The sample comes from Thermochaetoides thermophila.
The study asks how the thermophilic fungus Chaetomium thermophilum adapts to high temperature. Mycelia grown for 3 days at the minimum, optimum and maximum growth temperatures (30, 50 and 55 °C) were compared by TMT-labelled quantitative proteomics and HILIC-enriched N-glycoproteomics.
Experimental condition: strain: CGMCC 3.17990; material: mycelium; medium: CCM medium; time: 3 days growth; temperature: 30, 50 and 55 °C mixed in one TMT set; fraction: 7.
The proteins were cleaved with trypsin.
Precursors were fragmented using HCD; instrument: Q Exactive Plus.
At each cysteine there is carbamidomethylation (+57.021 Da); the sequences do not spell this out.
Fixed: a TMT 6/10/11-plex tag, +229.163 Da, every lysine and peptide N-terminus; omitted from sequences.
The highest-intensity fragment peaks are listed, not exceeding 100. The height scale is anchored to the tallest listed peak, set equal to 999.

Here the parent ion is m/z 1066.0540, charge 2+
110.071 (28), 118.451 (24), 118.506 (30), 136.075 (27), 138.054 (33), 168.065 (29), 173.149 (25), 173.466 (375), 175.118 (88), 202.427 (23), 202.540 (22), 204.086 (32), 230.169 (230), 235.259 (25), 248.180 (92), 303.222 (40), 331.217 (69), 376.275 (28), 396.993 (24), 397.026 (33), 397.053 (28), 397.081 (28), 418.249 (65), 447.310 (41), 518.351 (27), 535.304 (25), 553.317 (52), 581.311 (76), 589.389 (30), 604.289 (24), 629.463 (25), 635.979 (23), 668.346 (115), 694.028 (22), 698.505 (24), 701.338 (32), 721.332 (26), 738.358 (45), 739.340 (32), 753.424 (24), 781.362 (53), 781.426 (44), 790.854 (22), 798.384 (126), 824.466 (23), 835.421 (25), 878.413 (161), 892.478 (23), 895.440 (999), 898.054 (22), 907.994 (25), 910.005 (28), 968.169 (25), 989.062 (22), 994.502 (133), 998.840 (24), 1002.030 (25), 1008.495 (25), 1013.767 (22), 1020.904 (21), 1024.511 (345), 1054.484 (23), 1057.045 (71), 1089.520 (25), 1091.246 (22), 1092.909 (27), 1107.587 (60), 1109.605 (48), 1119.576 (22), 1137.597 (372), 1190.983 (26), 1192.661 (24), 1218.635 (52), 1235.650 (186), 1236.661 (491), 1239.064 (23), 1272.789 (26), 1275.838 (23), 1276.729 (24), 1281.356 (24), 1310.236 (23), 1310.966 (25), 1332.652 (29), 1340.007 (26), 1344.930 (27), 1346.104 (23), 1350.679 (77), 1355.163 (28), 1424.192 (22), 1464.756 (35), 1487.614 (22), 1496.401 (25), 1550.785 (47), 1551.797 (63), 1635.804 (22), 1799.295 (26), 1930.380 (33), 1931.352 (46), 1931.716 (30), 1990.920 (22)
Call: TSYSLDQIVPPPNWER
Match probability: 0.99
Alternative assignments: nothing close
Formula: C94[13C]4H148N23[15N]O29 | Calculated mass: 2130.0949 Da | Error: -0.7 ppm | Bond coverage: 12 of 15 | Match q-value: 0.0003 | Protein match: Phospholipid-transporting ATPase accessory subunit CDC50 (CDC50, G0SDN0) | Residues: 259-274 | Protein's organism: Chaetomium thermophilum | Residues the ladder does not order: P12-E15
Fragment ions: 136.075 is imm. Y; 175.118 is y1; 230.169 is tag ion; 303.222 is a1; 331.217 is b1; 418.249 is b2; 553.317 is a3; 581.311 is b3; 668.346 is b4; 701.338 is y5; 721.332 is int. PPPNWE; 781.362 is y6-NH3; 781.426 is b5; 798.384 is y6; 878.413 is y7-NH3; 895.440 is y7; 994.502 is y8; 1024.511 is b7; 1057.045 is parent-H2O^2; 1107.587 is y9; 1109.605 is a8; 1119.576 is b8-H2O; 1137.597 is b8; 1235.650 is y10; 1236.661 is b9; 1350.679 is y11; 1550.785 is y13; 1551.797 is y13 isotope